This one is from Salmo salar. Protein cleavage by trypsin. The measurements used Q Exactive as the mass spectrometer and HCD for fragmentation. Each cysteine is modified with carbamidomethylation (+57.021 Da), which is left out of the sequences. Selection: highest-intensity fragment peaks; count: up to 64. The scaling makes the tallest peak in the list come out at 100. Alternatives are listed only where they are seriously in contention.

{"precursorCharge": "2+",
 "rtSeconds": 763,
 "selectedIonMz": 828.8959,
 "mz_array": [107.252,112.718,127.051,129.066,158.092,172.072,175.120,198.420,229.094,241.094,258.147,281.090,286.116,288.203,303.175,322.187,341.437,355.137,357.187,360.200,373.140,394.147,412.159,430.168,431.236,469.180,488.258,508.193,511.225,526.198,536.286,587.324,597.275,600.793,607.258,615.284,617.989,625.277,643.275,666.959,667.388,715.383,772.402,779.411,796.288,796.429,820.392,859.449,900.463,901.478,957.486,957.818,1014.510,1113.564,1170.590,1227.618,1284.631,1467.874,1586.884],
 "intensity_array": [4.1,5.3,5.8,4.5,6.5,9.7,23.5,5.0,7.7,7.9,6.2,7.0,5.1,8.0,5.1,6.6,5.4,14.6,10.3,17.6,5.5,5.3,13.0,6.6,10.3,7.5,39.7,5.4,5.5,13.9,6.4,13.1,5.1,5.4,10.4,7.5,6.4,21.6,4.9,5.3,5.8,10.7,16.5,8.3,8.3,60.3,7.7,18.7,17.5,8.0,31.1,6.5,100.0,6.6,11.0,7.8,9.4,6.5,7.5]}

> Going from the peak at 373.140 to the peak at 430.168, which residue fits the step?
The gap amounts to 57.028; the matching residue is glycine (G) at residue mass 57.021.

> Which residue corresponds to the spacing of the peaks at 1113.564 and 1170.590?
The distance between the peaks is 57.026, which fits the residue mass of glycine (G), 57.021.

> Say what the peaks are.
  129.066 internal GA
  158.092 y1-NH3
  172.072 b3
  175.120 y1
  229.094 internal GGGG
  241.094 b4-H2O
  303.175 y2
  355.137 b6-H2O
  360.200 y3
  373.140 b6
  412.159 b7-H2O
  430.168 b7
  431.236 y4
  469.180 b8-H2O
  488.258 y5
  526.198 b9-H2O
  587.324 y6
  615.284 a10
  625.277 b10-H2O
  643.275 b10
  715.383 y8
  772.402 y9
  820.392 precursor-NH3++
  900.463 y11
  957.486 y12
  1014.510 y13
  1113.564 y14
  1170.590 y15
  1227.618 y16
  1284.631 y17

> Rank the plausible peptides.
GGGSGGGGGVGGAGGGAVGAGQR (99%)

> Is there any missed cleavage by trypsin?
No, none.

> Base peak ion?
For m/z 1014.510, the assignment is y13: the last 13 residues (GGAGGGAVGAGQR), charge 1+.

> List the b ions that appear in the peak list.
b3, b6, b7 and b10.